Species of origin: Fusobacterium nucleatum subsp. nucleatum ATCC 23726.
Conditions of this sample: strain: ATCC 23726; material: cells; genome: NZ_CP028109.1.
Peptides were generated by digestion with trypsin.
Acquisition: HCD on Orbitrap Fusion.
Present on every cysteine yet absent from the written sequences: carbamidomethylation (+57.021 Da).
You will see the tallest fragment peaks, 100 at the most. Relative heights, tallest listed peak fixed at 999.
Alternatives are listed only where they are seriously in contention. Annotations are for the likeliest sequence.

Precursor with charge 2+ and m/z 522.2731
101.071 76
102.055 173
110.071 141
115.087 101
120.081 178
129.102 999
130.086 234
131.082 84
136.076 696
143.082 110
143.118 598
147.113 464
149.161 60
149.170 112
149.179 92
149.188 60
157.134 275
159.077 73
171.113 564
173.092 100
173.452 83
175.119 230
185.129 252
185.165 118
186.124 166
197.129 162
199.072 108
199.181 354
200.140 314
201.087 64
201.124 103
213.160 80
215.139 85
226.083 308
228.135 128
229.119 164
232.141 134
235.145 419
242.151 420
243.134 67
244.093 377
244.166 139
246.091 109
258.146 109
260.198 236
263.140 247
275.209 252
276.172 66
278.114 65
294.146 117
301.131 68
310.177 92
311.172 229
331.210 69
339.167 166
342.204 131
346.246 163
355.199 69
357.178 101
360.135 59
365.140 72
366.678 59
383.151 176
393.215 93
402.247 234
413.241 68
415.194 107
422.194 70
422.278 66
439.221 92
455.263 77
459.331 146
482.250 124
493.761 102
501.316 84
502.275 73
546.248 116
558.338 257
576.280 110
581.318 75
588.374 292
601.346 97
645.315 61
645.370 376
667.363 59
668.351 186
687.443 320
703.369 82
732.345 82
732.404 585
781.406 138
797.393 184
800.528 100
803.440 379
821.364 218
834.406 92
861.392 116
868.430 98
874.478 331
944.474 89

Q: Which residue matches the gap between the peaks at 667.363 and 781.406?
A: Subtraction gives 114.043, which matches the residue mass of asparagine (N) (114.043).

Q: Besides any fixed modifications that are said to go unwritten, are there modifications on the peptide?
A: No, nothing to report.

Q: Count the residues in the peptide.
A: Peptide length = 8 residues.

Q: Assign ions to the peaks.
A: 147.113 [y1 +K], 275.209 [y2 +K], 422.278 [y3 +F], 667.363 [y5 +MN], 781.406 [y6 +N], 944.474 [y7 +Y], 263.140 [b2 +VY], 129.102 [y1-H2O], 130.086 [y1-NH3], 235.145 [a2], 120.081 [immonium F], 136.076 [immonium Y]

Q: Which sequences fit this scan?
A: VYNMNFKK
Probability: 99%

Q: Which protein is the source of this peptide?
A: ABC transporter, substrate-binding protein, QAT family (proWX, D5RDI0), residues 394 to 401.